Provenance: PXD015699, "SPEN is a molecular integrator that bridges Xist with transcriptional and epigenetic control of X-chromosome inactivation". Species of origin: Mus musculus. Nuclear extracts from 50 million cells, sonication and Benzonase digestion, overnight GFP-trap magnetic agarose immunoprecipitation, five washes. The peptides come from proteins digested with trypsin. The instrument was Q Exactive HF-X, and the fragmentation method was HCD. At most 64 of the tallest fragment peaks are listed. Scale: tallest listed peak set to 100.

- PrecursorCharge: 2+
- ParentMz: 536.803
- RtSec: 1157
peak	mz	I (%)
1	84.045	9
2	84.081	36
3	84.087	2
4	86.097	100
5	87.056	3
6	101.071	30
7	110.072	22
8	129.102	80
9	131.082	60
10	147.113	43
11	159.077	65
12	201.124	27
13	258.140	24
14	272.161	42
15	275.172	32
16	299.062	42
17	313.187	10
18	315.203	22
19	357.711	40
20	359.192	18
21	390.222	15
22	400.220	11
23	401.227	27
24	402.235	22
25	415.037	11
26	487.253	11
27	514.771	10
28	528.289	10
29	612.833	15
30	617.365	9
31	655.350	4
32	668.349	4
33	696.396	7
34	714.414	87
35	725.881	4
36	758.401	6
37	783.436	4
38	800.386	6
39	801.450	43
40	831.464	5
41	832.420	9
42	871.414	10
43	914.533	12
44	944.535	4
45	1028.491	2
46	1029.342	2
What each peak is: y1 147.113; y3 315.203; y4 402.235; y6 617.365; y7 714.414; y7^2 357.711; y8 801.450; y8^2 401.227; y9 914.533; b2 159.077; b3 272.161; b4 359.192; b8 758.401; y1-H2O 129.102; y2-NH3 201.124; y8-H2O 783.436; a2 131.082; parent-NH3^2 528.289; internal PSK 313.187; internal SPSK 400.220; K-NH3 immonium 84.081; L/I immonium 86.097
Likeliest peptide: SALSPSKSPAK (99%)
Calculated monoisotopic mass: 1071.5924 Da; Explained intensity: 73%; Precursor neutral mass: 1071.591 Da; Order not fixed by the main ion series: S1-A2, S6-K7, P9-A10